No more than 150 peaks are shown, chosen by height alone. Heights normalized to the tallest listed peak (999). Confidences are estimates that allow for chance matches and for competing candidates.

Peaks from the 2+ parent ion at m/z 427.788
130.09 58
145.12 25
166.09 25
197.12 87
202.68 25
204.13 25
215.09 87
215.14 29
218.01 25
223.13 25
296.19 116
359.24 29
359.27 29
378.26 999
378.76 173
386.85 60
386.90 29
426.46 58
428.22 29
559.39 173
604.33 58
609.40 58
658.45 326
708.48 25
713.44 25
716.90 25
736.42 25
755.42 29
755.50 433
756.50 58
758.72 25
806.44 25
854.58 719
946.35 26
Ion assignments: y3 (359.27), y5 (559.39), y6 (658.45), y7 (755.50), y7^2+ (378.26), b2 (197.12), b3 (296.19), b6 (609.40), y1-NH3 (130.09)
Leading candidate: VPVVTIVK
Assignment confidence: 0.99
Other candidates: none in contention
Calculated monoisotopic mass: 853.5637 Da
Explained intensity: 58%
Order taken from the database: V4-T5, V7-K8

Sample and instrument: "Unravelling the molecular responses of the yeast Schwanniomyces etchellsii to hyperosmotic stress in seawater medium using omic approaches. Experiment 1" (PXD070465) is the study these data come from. The sample: organism: Schwanniomyces etchellsii; strain: CECT 11406; material: yeast cells. Proteolysis was carried out with trypsin. The spectra were recorded on TripleTOF 6600+.